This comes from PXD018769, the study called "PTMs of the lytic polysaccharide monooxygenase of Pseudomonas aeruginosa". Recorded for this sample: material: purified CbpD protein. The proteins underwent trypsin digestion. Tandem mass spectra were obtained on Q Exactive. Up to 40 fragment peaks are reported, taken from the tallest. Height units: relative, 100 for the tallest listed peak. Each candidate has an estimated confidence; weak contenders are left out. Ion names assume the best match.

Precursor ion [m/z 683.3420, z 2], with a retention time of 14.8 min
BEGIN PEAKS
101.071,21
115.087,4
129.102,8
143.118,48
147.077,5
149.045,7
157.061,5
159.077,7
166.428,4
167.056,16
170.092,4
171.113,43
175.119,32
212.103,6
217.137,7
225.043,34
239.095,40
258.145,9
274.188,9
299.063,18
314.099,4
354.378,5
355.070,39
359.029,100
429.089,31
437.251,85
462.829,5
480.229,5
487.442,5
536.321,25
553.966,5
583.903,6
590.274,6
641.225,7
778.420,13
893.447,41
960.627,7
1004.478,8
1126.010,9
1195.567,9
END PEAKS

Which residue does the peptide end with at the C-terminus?
Residue: arginine (R).

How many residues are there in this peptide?
The peptide has 12 residues.

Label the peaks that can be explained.
y3 437.251; a2 143.118; b2 171.113; y7 893.447; y1 175.119; y4 536.321; imm. Q 101.071; y6 778.420; y2 274.188; y10 1195.567; b3 258.145; y8-17 1004.478; AS internal 159.077

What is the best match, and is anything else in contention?
1. VASSQDNQVYVR, probability 0.99

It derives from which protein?
Chitin-binding protein CbpD (cbpD, Q9I589), residues 293 to 304.

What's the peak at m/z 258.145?
For m/z 258.145, the assignment is b3: the first 3 residues (VAS), charge 1+.

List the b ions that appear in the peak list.
b2 and b3.